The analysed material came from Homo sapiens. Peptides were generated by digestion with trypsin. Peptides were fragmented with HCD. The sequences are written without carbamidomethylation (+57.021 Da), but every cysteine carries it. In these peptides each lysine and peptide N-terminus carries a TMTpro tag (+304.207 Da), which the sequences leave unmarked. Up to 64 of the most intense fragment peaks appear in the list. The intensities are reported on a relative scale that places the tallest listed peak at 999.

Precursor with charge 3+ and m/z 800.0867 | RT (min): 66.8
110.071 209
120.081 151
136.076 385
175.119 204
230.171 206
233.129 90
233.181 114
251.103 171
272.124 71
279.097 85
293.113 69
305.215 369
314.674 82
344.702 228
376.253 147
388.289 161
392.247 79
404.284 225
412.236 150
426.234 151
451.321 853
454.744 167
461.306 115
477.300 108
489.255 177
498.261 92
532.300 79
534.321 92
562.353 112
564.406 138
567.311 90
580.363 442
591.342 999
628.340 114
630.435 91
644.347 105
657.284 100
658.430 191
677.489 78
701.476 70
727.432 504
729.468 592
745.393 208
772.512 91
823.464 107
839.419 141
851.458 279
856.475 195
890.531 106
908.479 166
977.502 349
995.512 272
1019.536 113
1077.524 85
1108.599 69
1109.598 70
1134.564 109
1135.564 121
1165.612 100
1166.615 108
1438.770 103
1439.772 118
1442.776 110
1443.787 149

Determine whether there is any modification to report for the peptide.
Modifications to report: none.

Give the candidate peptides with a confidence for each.
  ATGGPYGSLGVDYEFEK (prob. 99%)

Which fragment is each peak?
591.342 b4, 451.321 y1, 727.432 y3, 580.363 y2, 136.076 Y immonium, 305.215 whole tag, 977.502 b8-H2O, 851.458 b6, 995.512 b8, 856.475 y4, 251.103 internal DY-CO, 908.479 b7, 120.081 F immonium, 376.253 b1, 1135.564 y6 13C, 1019.536 y5, 562.353 y2-H2O, 1134.564 y6, 477.300 b2, 1166.615 b10 13C, 823.464 a6, 1165.612 b10, 534.321 b3, 279.097 internal DY, 272.124 internal GVD, 1109.598 b9 13C, 1108.599 b9, 293.113 internal YE